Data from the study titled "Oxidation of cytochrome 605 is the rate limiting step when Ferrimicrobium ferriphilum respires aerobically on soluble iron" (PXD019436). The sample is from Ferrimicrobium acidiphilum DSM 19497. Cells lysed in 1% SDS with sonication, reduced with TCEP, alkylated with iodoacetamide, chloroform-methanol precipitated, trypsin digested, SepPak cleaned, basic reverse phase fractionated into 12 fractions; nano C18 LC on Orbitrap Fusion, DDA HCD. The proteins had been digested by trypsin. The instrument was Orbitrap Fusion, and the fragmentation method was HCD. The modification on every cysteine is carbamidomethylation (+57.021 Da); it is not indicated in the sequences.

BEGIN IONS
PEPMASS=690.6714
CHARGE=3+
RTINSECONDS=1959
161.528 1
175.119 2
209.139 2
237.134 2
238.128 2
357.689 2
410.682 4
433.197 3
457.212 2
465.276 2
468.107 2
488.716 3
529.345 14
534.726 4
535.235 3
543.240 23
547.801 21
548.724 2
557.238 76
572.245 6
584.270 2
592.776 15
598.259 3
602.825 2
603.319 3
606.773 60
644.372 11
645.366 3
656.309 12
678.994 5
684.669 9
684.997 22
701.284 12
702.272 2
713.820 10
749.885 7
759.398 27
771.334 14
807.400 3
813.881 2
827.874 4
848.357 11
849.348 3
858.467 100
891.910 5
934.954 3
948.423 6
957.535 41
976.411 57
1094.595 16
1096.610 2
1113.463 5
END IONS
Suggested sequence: GQRDDEFQHVVDDIQLR (0.99)
Precursor error: -0.1 ppm; Cleavages seen: 13 of 16; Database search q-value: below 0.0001; Protein: HTH-type transcriptional regulator EthR (ethR, A0A0D8FSX9); Species: Ferrimicrobium acidiphilum
Fragment annotation: 175.119 [y1] | 209.139 [int(HV-CO)] | 237.134 [int(HV)] | 457.212 [b4] | 529.345 [y4] | 547.801 [y9(2+)] | 548.724 [b9-NH3(2+)] | 557.238 [b9(2+)] | 572.245 [b5] | 598.259 [b10-NH3(2+)] | 602.825 [y10-H2O(2+)] | 603.319 [y10-NH3(2+)] | 606.773 [b10(2+)] | 644.372 [y5] | 656.309 [b11(2+)] | 684.669 [p-H2O(3+)] | 684.997 [p-NH3(3+)] | 701.284 [b6] | 713.820 [b12(2+)] | 749.885 [y12(2+)] | 759.398 [y6] | 771.334 [b13(2+)] | 807.400 [y13(2+)] | 827.874 [b14(2+)] | 848.357 [b7] | 858.467 [y7] | 891.910 [b15(2+)] | 957.535 [y8] | 976.411 [b8] | 1094.595 [y9] | 1113.463 [b9]